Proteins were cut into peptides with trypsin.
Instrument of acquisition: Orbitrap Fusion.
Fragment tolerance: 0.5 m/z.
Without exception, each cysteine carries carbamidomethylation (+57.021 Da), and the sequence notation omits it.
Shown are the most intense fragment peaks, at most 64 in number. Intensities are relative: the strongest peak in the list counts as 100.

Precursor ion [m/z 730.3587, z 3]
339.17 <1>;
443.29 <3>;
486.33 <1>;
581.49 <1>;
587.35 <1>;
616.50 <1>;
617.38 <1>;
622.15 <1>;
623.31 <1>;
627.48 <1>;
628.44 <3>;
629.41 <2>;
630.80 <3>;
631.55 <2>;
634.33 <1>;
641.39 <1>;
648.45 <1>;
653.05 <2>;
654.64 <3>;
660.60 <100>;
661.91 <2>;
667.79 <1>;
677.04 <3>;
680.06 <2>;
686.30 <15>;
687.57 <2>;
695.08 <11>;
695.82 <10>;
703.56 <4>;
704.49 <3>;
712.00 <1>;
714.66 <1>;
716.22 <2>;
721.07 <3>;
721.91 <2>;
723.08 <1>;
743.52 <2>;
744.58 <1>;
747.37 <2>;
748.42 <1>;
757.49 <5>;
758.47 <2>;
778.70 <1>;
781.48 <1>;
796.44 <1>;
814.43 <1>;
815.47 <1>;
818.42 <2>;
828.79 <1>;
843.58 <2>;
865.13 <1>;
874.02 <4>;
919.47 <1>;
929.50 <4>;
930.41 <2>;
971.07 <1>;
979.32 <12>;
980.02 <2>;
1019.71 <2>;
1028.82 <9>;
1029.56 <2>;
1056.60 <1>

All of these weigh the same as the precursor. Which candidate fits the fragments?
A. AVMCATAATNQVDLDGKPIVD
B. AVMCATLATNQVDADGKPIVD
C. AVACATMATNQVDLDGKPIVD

Result: B, AVMCATLATNQVDADGKPIVD. Ion types: b and y; matched: 11 for A, 16 for B and 8 for C.

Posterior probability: 0.99
Peaks accounted for: y4 443.29, y6 +GK 628.44, y7 +D 743.52, y9 +DA 929.50, y13(2+) 686.30, b12(2+) 630.80, b17(2+) 874.02, b19(2+) +PI 979.32, b20(2+) +V 1028.82, b20-18(2+) 1019.71, y7 13C 744.58, y9 13C 930.41